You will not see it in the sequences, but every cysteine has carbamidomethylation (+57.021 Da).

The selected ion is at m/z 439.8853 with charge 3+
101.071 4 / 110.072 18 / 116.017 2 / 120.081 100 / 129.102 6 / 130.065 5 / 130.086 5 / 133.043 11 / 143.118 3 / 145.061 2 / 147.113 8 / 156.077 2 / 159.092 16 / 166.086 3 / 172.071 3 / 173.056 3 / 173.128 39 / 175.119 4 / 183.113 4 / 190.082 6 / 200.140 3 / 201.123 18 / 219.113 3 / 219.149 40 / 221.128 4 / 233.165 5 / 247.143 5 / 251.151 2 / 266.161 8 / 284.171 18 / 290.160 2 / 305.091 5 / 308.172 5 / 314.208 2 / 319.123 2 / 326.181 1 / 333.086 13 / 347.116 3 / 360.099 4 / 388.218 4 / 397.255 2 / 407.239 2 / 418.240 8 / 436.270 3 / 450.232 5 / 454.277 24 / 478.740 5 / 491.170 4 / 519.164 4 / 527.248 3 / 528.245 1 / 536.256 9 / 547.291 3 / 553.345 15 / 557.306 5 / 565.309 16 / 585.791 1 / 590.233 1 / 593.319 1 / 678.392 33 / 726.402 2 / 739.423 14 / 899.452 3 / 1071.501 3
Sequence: FVN(+0.98)GCWVGIHK
ID confidence: 0.99
PTMs: deamidation on N3; Intensity explained: 63%; Bonds covered: 10 of 10; Observed mass: 1316.634 Da; Residues whose order the peaks leave open: none
Assignments:
* 110.07 = imm H
* 120.08 = imm F
* 129.10 = y1-H2O
* 130.09 = y1-NH3
* 133.04 = imm C(cam)
* 145.06 = int(N(+0.98)G-CO)
* 147.11 = y1
* 159.09 = imm W
* 173.06 = int(N(+0.98)G)
* 219.15 = a2
* 247.14 = b2
* 251.15 = int(IH)
* 266.16 = y2-H2O
* 284.17 = y2
* 308.17 = int(GIH)
* 319.12 = int(CW-CO)
* 333.09 = int(N(+0.98)GC)
* 347.12 = int(CW)
* 397.26 = y3
* 407.24 = int(VGIH)
* 450.23 = y7 2+
* 454.28 = y4
* 478.74 = y8 2+
* 519.16 = int(N(+0.98)GCW)
* 536.26 = y9 2+
* 553.35 = y5
* 585.79 = y10 2+
* 739.42 = y6
* 899.45 = y7
* 1071.50 = y9

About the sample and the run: The sample analysed here came from Homo sapiens. The technique used to fragment the peptides was HCD.